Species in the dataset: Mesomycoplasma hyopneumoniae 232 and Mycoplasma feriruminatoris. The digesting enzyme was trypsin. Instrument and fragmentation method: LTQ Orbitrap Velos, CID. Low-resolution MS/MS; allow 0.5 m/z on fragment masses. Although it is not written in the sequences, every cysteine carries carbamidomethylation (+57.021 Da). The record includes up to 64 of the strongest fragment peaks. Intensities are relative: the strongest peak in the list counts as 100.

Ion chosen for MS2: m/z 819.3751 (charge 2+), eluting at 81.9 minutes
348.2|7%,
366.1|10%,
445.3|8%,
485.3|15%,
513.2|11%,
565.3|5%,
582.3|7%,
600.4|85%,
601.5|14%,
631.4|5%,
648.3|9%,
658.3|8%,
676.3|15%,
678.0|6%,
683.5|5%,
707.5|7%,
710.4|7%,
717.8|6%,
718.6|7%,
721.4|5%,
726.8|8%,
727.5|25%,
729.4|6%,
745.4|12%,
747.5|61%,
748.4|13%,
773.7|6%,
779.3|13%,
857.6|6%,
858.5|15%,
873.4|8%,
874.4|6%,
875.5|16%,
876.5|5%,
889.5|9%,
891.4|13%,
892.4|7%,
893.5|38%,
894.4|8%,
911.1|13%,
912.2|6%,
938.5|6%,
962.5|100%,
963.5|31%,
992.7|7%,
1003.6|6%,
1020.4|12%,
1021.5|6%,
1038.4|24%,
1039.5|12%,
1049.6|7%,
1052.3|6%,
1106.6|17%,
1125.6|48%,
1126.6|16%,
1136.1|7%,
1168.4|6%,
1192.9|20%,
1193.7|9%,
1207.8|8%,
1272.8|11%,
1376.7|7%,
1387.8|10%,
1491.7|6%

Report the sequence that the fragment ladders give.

Charge 2+ and m/z 819.3751 put the neutral mass of the precursor at 1636.736 Da.

y series, read from the C-terminus, beginning at water plus a proton (19.018):
y 600.4: +581.4 = an open gap
y 747.5: +147.1 = F
y 875.5: +128.0 = K/Q
y 962.5: +87.0 = S
y 1125.6: +163.1 = Y
y 1272.8: +147.2 = F
y 1387.8: +115.0 = D
How far from the last y ion to MH+? 249.9 = tentatively H + L/I, or S + Y, order unknown

The b ions, taken from the N-terminus, build up from a proton (1.007):
b 366.1: +365.1 = an open gap
b 513.2: +147.1 = F
b 676.3: +163.1 = Y
b 891.4: +215.1 = tentatively K/Q + S, or N + T, order unknown
b 1038.4: +147.0 = F
b 1376.7: +338.3 = an open gap
b 1491.7: +115.0 = D
What is left from the last b ion to MH+ less water: 128.0 = K/Q

What the steps support is [249.9]DFYS(K/Q)F[338.3]D(K/Q); they leave the rest open.

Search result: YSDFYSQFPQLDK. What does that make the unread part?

249.9 Da is YS, whose residues add up to 250.095.
338.3 Da is PQL, whose residues add up to 338.195.
Peptide mass: 1636.741 Da (calculated).

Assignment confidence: 99%
Marked peaks: 348.2: b3-H2O, 366.1: b3, 485.3: a4, 513.2: b4, 582.3: y5-H2O, 600.4: y5, 601.5: y5 isotope, 648.3: a5, 658.3: b5-H2O, 676.3: b5, 729.4: y6-H2O, 745.4: b6-H2O, 747.5: y6, 748.4: y6 isotope, 857.6: y7-H2O, 858.5: y7-NH3, 873.4: b7-H2O, 875.5: y7, 876.5: y7 isotope, 891.4: b7, 892.4: b7 isotope, 962.5: y8, 963.5: y8 isotope, 1020.4: b8-H2O, 1038.4: b8, 1039.5: b8 isotope, 1125.6: y9, 1126.6: y9 isotope, 1272.8: y10, 1376.7: b11, 1387.8: y11, 1491.7: b12